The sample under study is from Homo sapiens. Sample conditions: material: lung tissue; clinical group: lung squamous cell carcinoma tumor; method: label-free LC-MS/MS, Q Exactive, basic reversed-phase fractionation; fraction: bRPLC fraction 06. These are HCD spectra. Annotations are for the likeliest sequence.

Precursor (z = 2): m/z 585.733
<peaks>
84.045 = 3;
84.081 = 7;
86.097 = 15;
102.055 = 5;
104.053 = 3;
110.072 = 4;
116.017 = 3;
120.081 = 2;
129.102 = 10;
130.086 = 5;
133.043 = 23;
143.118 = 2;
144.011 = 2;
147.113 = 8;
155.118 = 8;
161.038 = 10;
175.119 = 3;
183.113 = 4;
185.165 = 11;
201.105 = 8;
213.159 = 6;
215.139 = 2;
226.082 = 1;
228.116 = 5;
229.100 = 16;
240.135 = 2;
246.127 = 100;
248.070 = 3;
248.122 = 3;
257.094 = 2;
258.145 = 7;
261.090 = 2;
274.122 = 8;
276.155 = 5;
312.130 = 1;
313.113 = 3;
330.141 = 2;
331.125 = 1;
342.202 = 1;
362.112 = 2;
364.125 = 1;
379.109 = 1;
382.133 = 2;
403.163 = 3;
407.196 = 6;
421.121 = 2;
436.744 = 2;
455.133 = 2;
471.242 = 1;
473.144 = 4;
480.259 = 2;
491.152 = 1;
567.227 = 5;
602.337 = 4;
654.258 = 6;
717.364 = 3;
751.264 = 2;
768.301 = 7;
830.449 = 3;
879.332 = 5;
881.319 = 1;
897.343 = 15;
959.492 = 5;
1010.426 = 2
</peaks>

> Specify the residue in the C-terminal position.
It is lysine (K).

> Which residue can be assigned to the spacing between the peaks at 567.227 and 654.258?
Between the peaks lies a gap of 87.031, matching serine (S), for which the residue mass is 87.032.

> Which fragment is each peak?
y1 (147.113); y2 (276.155); y3 (407.196); y4 (567.227); y5 (654.258); y6 (768.301); y7 (897.343); y8 (1010.426); b2 (274.122); b3 (403.163); y1-H2O (129.102); y1-NH3 (130.086); y2-H2O (258.145); y7-H2O (879.332); a1 (133.043); a2 (246.127); int(SC(+57.02)) (248.070); int(ME) (261.090); int(ENS-H2O) (313.113); int(ENS) (331.125); int(NSC(+57.02)) (362.112); int(SC(+57.02)M) (379.109); int(C(+57.02)ME) (421.121); int(ENSC(+57.02)) (491.152); imm. E-H2O (84.045); imm. K-NH3 (84.081); imm. L/I (86.097); imm. E (102.055); imm. M (104.053)

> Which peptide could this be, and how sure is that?
C(+57.02)IENSC(+57.02)MEK
Estimated probability: 99%

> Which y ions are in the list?
y1, y2, y3, y4, y5, y6, y7 and y8.

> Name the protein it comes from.
Periostin (POSTN, Q15063), residues 467 to 475.

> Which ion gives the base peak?
The peak at m/z 246.127 is the ion a2, which here means the first 2 residues (CI), charge 1+, minus CO.